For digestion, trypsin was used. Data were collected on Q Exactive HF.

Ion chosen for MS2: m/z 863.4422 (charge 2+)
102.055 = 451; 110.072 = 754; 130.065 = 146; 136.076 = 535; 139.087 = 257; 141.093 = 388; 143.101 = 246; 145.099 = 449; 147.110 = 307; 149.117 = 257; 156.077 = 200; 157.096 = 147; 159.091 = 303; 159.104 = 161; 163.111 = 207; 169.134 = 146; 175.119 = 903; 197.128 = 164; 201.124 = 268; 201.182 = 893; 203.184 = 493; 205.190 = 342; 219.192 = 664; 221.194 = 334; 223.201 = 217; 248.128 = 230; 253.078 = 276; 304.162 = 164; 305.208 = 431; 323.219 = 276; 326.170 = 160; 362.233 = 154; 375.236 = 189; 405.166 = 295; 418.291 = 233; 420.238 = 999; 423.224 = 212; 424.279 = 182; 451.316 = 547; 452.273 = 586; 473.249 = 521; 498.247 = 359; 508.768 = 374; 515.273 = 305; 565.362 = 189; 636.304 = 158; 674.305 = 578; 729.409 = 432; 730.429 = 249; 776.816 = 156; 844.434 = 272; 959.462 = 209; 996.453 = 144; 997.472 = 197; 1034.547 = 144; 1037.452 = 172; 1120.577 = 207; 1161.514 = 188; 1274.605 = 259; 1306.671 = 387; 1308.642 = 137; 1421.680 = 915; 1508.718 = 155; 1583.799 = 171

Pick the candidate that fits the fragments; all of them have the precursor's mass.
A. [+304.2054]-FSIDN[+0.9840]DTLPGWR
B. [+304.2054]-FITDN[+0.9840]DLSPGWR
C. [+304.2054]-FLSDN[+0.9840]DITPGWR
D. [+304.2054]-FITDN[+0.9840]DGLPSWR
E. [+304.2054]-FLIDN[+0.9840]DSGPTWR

[+304.2054]-FLSDN[+0.9840]DITPGWR, candidate C. b and y ions matched: 9 for A, 7 for B, 11 for C, 5 for D and 5 for E.

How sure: 99%
Assigned peaks:
175.119 y1
515.273 y4
729.409 y6
844.434 y7
959.462 y8
1161.514 y10
1274.605 y11
452.273 b1
565.362 b2
997.472 b6
1308.642 b9
498.247 y4-NH3
424.279 a1
159.091 imm W